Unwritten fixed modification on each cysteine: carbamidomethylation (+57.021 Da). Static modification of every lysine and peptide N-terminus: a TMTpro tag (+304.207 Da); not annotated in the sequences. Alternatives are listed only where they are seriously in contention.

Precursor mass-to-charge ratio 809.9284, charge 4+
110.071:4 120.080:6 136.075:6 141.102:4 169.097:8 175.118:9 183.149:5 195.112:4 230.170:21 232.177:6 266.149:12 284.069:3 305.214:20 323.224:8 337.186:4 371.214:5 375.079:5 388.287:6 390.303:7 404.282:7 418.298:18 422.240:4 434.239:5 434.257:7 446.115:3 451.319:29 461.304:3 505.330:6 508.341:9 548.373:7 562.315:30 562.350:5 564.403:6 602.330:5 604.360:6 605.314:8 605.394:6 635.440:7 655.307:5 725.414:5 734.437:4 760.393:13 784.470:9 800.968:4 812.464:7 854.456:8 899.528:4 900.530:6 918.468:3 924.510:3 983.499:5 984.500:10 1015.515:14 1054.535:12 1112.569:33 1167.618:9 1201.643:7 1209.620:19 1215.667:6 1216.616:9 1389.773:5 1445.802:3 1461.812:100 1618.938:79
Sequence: EQPPPAYEPPAPAPAPLPPPSAPSVQSSR - high
Modifications: only the fixed ones; Chemical formula: C141[13C]7H227N35[15N]2O44; Monoisotopic mass: 3235.6838 Da; Share of listed intensity explained: 29%; Cleavages seen: 10 of 28; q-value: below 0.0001; Source protein: Secretory carrier-associated membrane protein (Scamp3, Q3UXS0); Species: Mus musculus; Measured neutral mass: 3235.684 Da
Matched peaks:
ion	m/z
y11	1112.569
b2	562.315
tag ion	305.214
y12	1209.620
y10	1015.515
y7	760.393
int(PPA)	266.149
b8	1216.616
y1	175.118
y12^2+	605.314
b1	434.257
immonium Y	136.075
int(PPAPA)	434.239
int(PPPAYE)	655.307
int(PAPA)	337.186
y9	918.468
b6	924.510

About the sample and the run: Sample species: Mus musculus. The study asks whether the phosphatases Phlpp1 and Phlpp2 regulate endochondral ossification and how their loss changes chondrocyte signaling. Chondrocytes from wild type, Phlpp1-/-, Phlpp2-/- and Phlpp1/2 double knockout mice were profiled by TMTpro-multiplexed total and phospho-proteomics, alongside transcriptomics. Proteolysis: trypsin. Spectra were acquired on Orbitrap Fusion Lumos.